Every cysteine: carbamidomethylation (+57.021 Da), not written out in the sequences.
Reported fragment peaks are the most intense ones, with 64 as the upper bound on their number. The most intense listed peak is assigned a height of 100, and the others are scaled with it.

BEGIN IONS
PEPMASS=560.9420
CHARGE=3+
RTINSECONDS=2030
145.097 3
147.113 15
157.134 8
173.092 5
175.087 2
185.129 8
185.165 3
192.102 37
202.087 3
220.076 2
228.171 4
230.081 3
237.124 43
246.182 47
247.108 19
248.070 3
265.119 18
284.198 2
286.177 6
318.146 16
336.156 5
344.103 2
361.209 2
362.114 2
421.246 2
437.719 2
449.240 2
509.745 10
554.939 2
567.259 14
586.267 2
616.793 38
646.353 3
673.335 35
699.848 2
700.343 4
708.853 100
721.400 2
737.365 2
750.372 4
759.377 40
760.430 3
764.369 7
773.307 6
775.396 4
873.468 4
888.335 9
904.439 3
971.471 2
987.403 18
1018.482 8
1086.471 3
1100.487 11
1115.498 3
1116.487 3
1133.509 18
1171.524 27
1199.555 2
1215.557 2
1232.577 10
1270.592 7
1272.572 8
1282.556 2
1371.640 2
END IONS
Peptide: YTALVDNEEREDVK
Estimated probability: 99%
Also possible: none found
PTMs: none
Formula: C71H113N19O28
Theoretical neutral mass: 1679.8002 Da
Explained intensity: 74%
From protein: ATP synthase peripheral stalk subunit d, mitochondrial (Atp5pd, G3GTF9)
Residues: 86-99
Measured neutral mass: 1679.804 Da
Peak assignments:
145.097 int. TA-CO
147.113 y1+
157.134 int. AL-CO
173.092 int. TA
185.129 int. AL
228.171 y2-H2O+
237.124 a2+
246.182 y2+
247.108 b2-H2O+
265.119 b2+
284.198 int. ALV
286.177 int. TAL
318.146 b3-H2O+
336.156 b3+
361.209 y3+
421.246 a4+
449.240 b4+
509.745 y8++
554.939 p-H2O+++
567.259 y9++
616.793 y10++
646.353 y5+
673.335 y11++
699.848 y12-H2O++
700.343 y12-NH3++
708.853 y12++
750.372 y13-H2O++
759.377 y13++
775.396 y6+
904.439 y7+
1018.482 y8+
1115.498 y9-H2O+
1116.487 y9-NH3+
1133.509 y9+
1215.557 y10-NH3+
1232.577 y10+

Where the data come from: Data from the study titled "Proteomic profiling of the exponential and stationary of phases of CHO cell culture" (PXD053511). organism=Cricetulus griseus. Digest: trypsin. Spectra were recorded on Orbitrap Eclipse using HCD fragmentation.